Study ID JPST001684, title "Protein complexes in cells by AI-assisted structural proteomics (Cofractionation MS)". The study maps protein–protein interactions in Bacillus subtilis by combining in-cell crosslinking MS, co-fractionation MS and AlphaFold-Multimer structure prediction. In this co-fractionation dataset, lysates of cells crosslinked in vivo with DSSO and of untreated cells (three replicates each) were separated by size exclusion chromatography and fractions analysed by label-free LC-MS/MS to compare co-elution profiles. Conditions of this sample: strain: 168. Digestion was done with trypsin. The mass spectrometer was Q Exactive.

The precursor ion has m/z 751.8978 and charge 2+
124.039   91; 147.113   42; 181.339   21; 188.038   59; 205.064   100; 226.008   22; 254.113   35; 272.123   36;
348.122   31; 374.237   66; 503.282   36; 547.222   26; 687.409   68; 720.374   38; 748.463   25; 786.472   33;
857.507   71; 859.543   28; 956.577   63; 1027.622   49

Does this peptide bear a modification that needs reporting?
No.

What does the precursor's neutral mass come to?
First m/z − 1.00728, then × 2: 1501.781 Da.

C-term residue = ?
That is lysine (K).

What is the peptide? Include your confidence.
GMEQTVAVAIENLK, 0.99

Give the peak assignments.
* 147.11 = y1
* 374.24 = y3
* 503.28 = y4
* 687.41 = y6
* 786.47 = y7
* 857.51 = y8
* 956.58 = y9
* 547.22 = b5

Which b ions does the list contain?
b5.

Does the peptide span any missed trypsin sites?
Missed sites: 0.